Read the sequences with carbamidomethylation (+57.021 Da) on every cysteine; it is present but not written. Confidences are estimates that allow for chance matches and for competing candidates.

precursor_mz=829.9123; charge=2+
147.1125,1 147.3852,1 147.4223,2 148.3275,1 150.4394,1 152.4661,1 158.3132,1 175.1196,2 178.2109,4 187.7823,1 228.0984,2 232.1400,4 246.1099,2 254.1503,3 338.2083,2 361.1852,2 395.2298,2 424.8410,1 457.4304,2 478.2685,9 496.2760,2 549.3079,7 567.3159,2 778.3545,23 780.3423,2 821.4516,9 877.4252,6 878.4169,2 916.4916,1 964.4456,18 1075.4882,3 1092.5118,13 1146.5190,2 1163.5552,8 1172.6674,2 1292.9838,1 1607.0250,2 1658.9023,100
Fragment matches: 175.1196 y_1, 232.1400 y_2, 361.1852 y_3, 778.3545 y_7, 877.4252 y_8, 964.4456 y_9, 1092.5118 y_10, 1163.5552 y_11, 338.2083 b_3, 395.2298 b_4, 496.2760 b_5, 567.3159 b_6, 1075.4882 y_10-NH3, 1146.5190 y_11-NH3, 478.2685 b_5-H2O, 549.3079 b_6-H2O
Peptide matches:
1. [-18.0106]-EILGTAQSVGCTVEGR (70%)

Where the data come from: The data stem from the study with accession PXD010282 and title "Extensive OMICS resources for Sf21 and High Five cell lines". Species listed for the study: Spodoptera frugiperda and Trichoplusia ni. Recorded for this sample: strain: High Five; material: cells; extract: tryptic peptides, high pH reversed-phase prefractionated; method: MaxQuant Andromeda peak list, HCD FTMS. The proteins were cleaved with trypsin. Processing: isotope clusters collapsed and converted to charge 1; other peaks left as measured.